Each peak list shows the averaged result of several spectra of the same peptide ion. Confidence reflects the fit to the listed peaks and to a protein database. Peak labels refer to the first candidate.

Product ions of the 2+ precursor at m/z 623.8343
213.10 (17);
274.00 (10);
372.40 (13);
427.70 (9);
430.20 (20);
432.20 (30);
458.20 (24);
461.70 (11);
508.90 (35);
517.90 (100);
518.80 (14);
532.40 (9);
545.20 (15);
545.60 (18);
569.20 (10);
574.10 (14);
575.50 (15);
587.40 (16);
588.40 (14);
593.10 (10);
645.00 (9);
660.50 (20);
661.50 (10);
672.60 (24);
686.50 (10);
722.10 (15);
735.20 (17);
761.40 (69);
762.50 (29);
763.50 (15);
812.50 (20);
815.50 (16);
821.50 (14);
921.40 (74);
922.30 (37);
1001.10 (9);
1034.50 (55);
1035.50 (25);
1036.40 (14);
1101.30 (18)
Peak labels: {"432.20": "y(3) +WAR", "545.20": "y(4) +I", "660.50": "y(5) +D", "761.40": "y(6) +T", "921.40": "y(7) +C[+57.0215]", "1034.50": "y(8) +I", "517.90": "y(8)++", "213.10": "b(2) +VL", "587.40": "b(5) +IC[+57.0215]T", "815.50": "b(7) +DI", "508.90": "y(8)-H2O++", "569.20": "b(5)-H2O", "458.20": "a(4)", "661.50": "y(5) M+1", "762.50": "y(6) M+1", "922.30": "y(7) M+1", "1035.50": "y(8) M+1"}
Peptide call: VLIC[+57.0215]TDIWAR - confident
Backbone bonds with an ion: 6 of 9
Source protein: ATP-dependent RNA helicase fal1 (tif412, Q10055)
Protein positions: 313-322
Organism: Schizosaccharomyces pombe

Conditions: The sample was taken from Schizosaccharomyces pombe. For these spectra the fragmentation method was CID. The fragment scans are low resolution (about ±0.5 m/z).